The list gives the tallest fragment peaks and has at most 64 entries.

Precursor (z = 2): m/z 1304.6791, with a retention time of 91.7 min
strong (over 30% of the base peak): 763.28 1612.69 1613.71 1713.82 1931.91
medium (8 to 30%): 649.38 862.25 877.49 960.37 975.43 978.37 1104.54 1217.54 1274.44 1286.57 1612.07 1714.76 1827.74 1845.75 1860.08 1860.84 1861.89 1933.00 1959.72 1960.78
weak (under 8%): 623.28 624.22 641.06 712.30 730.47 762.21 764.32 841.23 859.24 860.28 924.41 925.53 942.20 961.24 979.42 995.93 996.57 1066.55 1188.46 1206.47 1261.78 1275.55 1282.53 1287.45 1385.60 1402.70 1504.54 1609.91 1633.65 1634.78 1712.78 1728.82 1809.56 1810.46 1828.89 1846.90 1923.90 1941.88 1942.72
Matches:
1. SSGTASSVAFTPLQGLEIVNPQAAEK(+6) | 90%
PTMs: a heavy SILAC label on K26
Formula: C107[13C]6H184N30O40
Theoretical neutral mass: 2607.3487 Da
Bond coverage: 12 of 25
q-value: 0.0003
Organism: Mus musculus
Observed mass: 2607.344 Da
Order taken from the database: S1-V8, P12-L13, P21-K26
Peak assignments: 1612.69: y15+, 1713.82: y16+, 1931.91: y18+, 763.28: y7+, 1613.71: y15+ iso1, 1274.44: y12+, 1959.72: b20+, 649.38: y6+, 978.37: b11-H2O+, 1860.84: y17+, 1845.75: b19+, 1827.74: b19-H2O+, 1714.76: y16+ iso1, 862.25: y8+, 975.43: y9+, 1861.89: y17+ iso1, 1960.78: b20+ iso1, 1104.54: y10+, 1933.00: y18+ iso1, 1217.54: y11+, 877.49: b10-H2O+, 1633.65: b17+, 1941.88: b20-H2O+, 1846.90: b19+ iso1, 1275.55: y12+ iso1, 1504.54: b16+, 1728.82: b18-H2O+, 996.57: b11+, 1402.70: y13+, 1385.60: y13-NH3+, 1634.78: b17+ iso1, 764.32: y7+ iso1, 979.42: b11-H2O+ iso1, 1188.46: b13-H2O+, 1206.47: b13+

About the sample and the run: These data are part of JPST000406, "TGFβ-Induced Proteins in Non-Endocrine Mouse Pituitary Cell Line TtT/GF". The sample derives from Mus musculus. Recorded for this sample: strain: TtT/GF; material: cultured cells; silac mix: vehicle (light) and TGFβ (heavy); fraction: fraction 5. The proteins had been digested by trypsin. The data come from LTQ Orbitrap. The fragment scans are low resolution (about ±0.5 m/z).